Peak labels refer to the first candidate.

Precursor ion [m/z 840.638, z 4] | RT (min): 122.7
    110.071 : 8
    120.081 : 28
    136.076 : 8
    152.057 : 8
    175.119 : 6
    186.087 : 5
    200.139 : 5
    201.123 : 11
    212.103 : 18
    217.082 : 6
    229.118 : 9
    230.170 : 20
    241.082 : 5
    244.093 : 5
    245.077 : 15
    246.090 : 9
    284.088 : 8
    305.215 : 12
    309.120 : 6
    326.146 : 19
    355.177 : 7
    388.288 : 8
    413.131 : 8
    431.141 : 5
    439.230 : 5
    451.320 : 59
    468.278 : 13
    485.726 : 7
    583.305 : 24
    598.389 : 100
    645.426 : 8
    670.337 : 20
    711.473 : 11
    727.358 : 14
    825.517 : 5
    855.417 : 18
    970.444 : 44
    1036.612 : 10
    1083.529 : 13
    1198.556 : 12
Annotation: immonium F = 120.08 | immonium Y = 136.08 | internal-GQ = 186.09 | internal-DL-CO = 201.12 | internal-PN = 212.10 | internal-DE-CO = 217.08 | internal-DL = 229.12 | internal-QD = 244.09 | internal-DE = 245.08 | internal-MN = 246.09 | intact tag = 305.22 | internal-PNN = 326.15 | internal-DEEG = 431.14 | internal-PNNI = 439.23 | y1 = 451.32 | b1 = 468.28 | b2 = 583.31 | y2 = 598.39 | b3 = 670.34 | y3 = 711.47 | b4 = 727.36 | y4 = 825.52 | b5 = 855.42 | b6 = 970.44 | y6 = 1036.61 | b7 = 1083.53 | b8 = 1198.56
What it could be:
1) (tmtpro)-YDSGQDLDEEGMNMGDFDPNNIFK(tmtpro): confident, 99%
Modified residues: a TMTpro tag on the N-terminus and a TMTpro tag on K24
Share of listed intensity explained: 83%
Backbone bonds with an ion: 13 of 23
Protein's organism: Homo sapiens
Measured neutral mass: 3358.523 Da
Stretches of unproven order: E9-D18, P19-N20

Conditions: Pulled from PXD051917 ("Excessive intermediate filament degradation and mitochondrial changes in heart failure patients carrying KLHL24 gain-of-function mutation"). Species of origin: Homo sapiens. Digestion: trypsin. Fragmentation was carried out by HCD, with Orbitrap Exploris 480 as the instrument.